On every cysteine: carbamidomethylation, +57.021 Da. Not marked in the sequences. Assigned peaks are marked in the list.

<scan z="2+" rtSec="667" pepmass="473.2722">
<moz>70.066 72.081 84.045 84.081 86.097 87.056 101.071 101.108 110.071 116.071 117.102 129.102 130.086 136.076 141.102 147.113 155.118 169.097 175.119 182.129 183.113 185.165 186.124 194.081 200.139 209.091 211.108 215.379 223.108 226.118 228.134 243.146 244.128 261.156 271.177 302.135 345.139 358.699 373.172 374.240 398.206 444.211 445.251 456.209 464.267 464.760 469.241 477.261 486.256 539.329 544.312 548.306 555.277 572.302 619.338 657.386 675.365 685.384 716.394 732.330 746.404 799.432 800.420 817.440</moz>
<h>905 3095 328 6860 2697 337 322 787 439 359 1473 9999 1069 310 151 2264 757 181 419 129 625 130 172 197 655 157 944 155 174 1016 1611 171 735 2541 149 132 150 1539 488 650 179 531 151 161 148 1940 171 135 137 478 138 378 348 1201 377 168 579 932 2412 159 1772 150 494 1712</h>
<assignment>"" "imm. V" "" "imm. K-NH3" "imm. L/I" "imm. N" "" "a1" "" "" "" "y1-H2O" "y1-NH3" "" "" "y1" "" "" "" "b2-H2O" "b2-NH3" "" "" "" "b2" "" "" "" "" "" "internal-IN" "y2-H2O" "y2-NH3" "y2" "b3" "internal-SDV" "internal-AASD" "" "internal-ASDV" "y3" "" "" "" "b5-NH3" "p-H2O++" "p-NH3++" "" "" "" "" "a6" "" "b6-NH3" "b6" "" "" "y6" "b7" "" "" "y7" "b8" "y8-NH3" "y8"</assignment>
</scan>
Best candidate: KAASDVINK
Estimated probability: 99%
Modifications: none
Molecular formula: C40H72N12O14
Theoretical neutral mass: 944.5291 Da
Mass error: +0.8 ppm
Intensity explained: 74%
Taxon: Nasonia vitripennis
Precursor neutral mass: 944.530 Da
Order taken from the database: S4-V6

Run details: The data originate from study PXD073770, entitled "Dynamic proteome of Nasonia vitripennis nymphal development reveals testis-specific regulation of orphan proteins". Derived from Nasonia vitripennis. The proteins were cleaved with trypsin. Instrument used: Q Exactive HF.